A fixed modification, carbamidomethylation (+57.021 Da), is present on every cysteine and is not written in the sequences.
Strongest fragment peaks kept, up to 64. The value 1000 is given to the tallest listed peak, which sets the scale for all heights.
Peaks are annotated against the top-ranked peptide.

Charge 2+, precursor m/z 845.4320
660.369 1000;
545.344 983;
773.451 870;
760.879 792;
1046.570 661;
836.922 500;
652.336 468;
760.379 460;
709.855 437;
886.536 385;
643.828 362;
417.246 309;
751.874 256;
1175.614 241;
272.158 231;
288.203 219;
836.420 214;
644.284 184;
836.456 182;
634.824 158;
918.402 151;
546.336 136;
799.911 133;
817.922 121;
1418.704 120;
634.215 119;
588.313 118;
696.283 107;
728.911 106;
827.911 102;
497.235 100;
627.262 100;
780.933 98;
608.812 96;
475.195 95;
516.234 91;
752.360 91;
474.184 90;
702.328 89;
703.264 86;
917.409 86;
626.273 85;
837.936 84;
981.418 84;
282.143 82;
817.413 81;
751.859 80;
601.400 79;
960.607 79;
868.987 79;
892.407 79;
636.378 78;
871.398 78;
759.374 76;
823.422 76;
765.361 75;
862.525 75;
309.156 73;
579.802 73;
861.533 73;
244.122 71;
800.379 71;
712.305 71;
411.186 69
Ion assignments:
272.158	b3
288.203	y2
417.246	y3
474.184	TDQE internal
497.235	b5-18
545.344	y4
579.802	y9-17^2
588.313	y9^2
626.273	b6-18
627.262	b6-17
643.828	y10-17^2
644.284	b6
652.336	y10^2
660.369	y5
709.855	y11^2
751.859	y12-17^2
752.360	y12-17^2 13C
760.379	y12^2
760.879	y12^2 13C
773.451	y6
836.420	precursor-18^2
836.922	precursor-17^2
886.536	y7
917.409	b8
1046.570	y8
1175.614	y9
1418.704	y11
Candidate: GLTDQECLIDKELR - 0.99
Modified residues: only the fixed ones; Theoretical neutral mass: 1688.8403 Da; Error: +5.4 ppm; Matched intensity: 72%; Backbone bonds with an ion: 11 of 13; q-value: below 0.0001; Neutral mass: 1688.849 Da; Order not fixed by the main ion series: G1-L2, L13-R14

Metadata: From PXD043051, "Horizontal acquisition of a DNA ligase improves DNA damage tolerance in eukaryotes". The sample is from Adineta vaga. The sample was digested using trypsin. What were the spectra measured on? timsTOF Pro.